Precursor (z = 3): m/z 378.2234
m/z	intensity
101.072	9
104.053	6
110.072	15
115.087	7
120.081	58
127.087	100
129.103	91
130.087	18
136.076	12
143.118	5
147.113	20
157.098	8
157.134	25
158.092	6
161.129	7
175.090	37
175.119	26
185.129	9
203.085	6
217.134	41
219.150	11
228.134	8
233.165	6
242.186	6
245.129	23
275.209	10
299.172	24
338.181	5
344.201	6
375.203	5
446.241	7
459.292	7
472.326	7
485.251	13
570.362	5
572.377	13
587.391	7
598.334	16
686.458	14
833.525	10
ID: AMPFVQALKK
Reliability: 99%
PTMs: none; Theoretical neutral mass: 1131.6474 Da; Matched intensity: 46%; Organism: Neurospora crassa
Matched peaks:
147.113 y1
275.209 y2
587.391 y5
686.458 y6
833.525 y7
203.085 b2
129.103 y1-18
130.087 y1-17
570.362 y5-17
175.090 a2
299.172 internal-VQA
375.203 internal-FVQ
446.241 internal-FVQA
101.072 imm. Q
104.053 imm. M
120.081 imm. F

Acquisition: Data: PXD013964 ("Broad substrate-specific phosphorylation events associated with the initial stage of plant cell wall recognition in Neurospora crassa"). Source organism: Neurospora crassa. Recorded for this sample: strain: FGSC 2489; genotype: wild type; medium: Vogel's salts, pre-grown on 2% sucrose; treatment: D-galacturonic acid + L-rhamnose; dose: 1 mM each; time: 2 minute. Proteins were cut into peptides with trypsin. The experiment used Q Exactive as its mass spectrometer.